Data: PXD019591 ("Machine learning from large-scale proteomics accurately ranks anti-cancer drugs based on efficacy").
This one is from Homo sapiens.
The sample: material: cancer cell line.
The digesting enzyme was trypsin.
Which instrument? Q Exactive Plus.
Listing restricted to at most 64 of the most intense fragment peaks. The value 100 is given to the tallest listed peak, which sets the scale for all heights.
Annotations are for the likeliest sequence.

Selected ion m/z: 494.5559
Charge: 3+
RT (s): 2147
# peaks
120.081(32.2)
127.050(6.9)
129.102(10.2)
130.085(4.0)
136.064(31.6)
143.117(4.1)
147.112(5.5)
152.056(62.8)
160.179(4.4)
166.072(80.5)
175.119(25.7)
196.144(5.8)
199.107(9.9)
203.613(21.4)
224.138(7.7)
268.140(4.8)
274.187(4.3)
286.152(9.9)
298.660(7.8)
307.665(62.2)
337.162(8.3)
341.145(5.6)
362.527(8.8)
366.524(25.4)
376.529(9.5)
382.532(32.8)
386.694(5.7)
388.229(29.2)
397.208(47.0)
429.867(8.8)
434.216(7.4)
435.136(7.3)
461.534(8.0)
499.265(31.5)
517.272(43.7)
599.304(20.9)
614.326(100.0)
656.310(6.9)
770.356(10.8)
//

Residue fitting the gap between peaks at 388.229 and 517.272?
The difference is 129.043, which corresponds to glutamate (E), residue mass 129.043.

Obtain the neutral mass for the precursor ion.
1480.646 Da [(m/z − 1.00728) × 3].

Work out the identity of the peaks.
175.119 y(1) +R | 274.187 y(2) +V | 388.229 y(3) +N | 517.272 y(4) +E | 614.326 y(5) +P | 307.665 y(5)^2 | 286.152 b(2) +ER | 499.265 y(4)-H2O | 298.660 y(5)-H2O^2 | 268.140 b(2)-H2O | 435.136 b(3)-H2O | 656.310 b(6)-H3PO4 | 770.356 b(7)-H3PO4 | 341.145 internal-NPE | 120.081 imm. F

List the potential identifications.
1. ERS[Phospho]PFGNPENVR | 99%